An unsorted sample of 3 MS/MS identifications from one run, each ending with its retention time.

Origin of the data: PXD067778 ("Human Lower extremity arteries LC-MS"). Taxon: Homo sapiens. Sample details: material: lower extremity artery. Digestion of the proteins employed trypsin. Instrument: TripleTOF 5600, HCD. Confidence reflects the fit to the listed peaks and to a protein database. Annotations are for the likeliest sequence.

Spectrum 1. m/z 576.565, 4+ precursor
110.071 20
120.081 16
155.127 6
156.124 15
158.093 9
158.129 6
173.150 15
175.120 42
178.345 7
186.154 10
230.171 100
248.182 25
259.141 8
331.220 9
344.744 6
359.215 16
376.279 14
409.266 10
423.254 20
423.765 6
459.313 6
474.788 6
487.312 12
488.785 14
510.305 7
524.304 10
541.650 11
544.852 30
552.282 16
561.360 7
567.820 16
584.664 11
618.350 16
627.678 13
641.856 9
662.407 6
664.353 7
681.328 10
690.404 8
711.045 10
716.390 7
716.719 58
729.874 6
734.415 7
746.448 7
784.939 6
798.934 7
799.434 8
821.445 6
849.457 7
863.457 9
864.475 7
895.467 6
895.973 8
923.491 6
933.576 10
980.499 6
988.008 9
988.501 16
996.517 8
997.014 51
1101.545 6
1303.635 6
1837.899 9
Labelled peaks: 120.081 -> immonium F, 158.093 -> y1-NH3, 175.120 -> y1, 230.171 -> cleaved tag, 259.141 -> y2-NH3, 331.220 -> a1, 359.215 -> b1, 488.785 -> b4++, 524.304 -> b5++, 541.650 -> b8+++, 552.282 -> y4, 567.820 -> b6++, 584.664 -> b9+++, 618.350 -> K(+229.16)EM internal, 627.678 -> b10+++, 664.353 -> y9++, 681.328 -> y5, 729.874 -> y10++
Proposed sequence: (+229.16)-EK(+229.16)EMASMK(+229.16)EEFTR - 99%
tR = 55.1 min

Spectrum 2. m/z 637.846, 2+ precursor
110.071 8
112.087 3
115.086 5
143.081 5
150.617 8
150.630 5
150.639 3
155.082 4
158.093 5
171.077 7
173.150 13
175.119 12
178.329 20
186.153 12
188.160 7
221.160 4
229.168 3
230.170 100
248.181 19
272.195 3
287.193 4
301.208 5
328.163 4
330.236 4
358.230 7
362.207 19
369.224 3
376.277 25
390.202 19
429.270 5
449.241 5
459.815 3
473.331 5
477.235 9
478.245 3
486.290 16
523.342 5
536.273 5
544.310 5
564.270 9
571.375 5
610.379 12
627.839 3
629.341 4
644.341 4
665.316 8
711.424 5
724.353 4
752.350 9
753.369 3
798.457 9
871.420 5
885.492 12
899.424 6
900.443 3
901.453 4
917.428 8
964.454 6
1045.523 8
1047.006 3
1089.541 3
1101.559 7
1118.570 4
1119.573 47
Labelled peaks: 230.170 -> cleaved tag, 362.207 -> a1, 376.277 -> y1, 390.202 -> b1, 449.241 -> a2, 477.235 -> b2, 523.342 -> y2, 536.273 -> a3, 564.270 -> b3, 610.379 -> y3, 629.341 -> parent-NH3++, 665.316 -> b4, 711.424 -> y4, 724.353 -> a5, 752.350 -> b5, 798.457 -> y5, 871.420 -> a6, 885.492 -> y6, 899.424 -> b6
Proposed sequence: (+229.16)-C(+57.02)SSTSFK(+229.16) - 99%
tR = 34.6 min

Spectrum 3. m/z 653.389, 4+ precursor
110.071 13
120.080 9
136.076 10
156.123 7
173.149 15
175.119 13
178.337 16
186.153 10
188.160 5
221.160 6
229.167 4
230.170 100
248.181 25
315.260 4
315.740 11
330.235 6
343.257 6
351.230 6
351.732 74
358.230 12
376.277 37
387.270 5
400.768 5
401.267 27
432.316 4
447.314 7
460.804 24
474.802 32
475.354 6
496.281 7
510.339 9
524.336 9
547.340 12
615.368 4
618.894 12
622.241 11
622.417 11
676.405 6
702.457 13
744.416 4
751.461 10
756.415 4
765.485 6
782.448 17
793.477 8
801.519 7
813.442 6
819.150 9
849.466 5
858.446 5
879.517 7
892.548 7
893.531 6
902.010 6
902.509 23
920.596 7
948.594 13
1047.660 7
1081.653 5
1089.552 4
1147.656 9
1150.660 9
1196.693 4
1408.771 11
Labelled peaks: 120.080 -> immonium F, 230.170 -> cleaved tag, 351.732 -> b2++, 376.277 -> y1, 401.267 -> b3++, 474.802 -> b4++, 524.336 -> b5++, 615.368 -> K(+229.16)QE internal, 618.894 -> y6++, 622.417 -> y3, 676.405 -> y7++, 702.457 -> b2, 751.461 -> y4, 782.448 -> y9++, 801.519 -> b3, 879.517 -> y5, 920.596 -> a4, 948.594 -> b4, 1047.660 -> b5
Proposed sequence: (+229.16)-K(+229.16)DVFVPDDK(+229.16)QEFVK(+229.16) - 99%
tR = 59.0 min